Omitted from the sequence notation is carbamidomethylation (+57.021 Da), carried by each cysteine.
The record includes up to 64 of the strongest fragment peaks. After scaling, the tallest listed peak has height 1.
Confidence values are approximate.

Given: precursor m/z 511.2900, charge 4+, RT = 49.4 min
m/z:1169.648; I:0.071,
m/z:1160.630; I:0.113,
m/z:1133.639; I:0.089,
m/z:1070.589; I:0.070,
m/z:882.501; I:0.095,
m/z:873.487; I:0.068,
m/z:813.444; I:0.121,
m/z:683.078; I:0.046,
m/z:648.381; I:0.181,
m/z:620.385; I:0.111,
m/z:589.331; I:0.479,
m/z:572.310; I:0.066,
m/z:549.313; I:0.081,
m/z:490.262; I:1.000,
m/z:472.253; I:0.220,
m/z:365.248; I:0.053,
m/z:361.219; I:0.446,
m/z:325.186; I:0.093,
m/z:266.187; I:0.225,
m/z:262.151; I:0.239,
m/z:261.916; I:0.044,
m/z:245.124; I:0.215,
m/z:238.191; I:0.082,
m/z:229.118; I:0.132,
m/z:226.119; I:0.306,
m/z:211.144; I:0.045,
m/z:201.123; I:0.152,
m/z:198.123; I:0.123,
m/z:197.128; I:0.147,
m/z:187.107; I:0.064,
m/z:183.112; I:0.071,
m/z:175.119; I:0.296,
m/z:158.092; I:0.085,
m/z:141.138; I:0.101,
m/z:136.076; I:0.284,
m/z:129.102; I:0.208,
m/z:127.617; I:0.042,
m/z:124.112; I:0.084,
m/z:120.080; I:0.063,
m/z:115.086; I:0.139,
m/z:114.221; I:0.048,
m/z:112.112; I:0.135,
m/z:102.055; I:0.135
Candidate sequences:
1. YTRKVPQVSTPT[Dehydrated]LVEVSR (favoured)
2. YTRKVPQVST[Dehydrated]PTLVEVSR (outside chance)
3. YTRKVPQVS[Dehydrated]TPTLVEVSR (outside chance)
The fragments leave the site open.
Source protein: Albumin (ALB, P02769) | Taxon: Bos taurus | Neutral mass: 2041.131 Da
Fragment assignments, assuming the first: immonium E 102.055, immonium Y 136.076, y(1)-NH3 158.092, y(1) 175.119, internal VS 187.107, internal VP 197.128, internal PQ-CO 198.123, internal VE-CO 201.123, internal PQ 226.119, internal VE 229.118, y(2)-NH3 245.124, y(2) 262.151, internal VPQ 325.186, y(3) 361.219, y(4)-H2O 472.253, y(4) 490.262, b(4) 549.313, y(5)-NH3 572.310, y(5) 589.331, a(5) 620.385, b(5) 648.381, b(7) 873.487, y(8) 882.501, y(10) 1070.589, b(10) 1160.630, y(11) 1169.648

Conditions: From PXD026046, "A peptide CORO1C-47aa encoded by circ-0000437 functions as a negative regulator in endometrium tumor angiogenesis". Origin (species): Homo sapiens. Recorded for this sample: strain: HEC-1-B; material: cells; treatment: anti-HA immunoprecipitation. The protein sample was treated with trypsin for digestion. Fragmentation by HCD; spectra measured on LTQ Orbitrap Elite.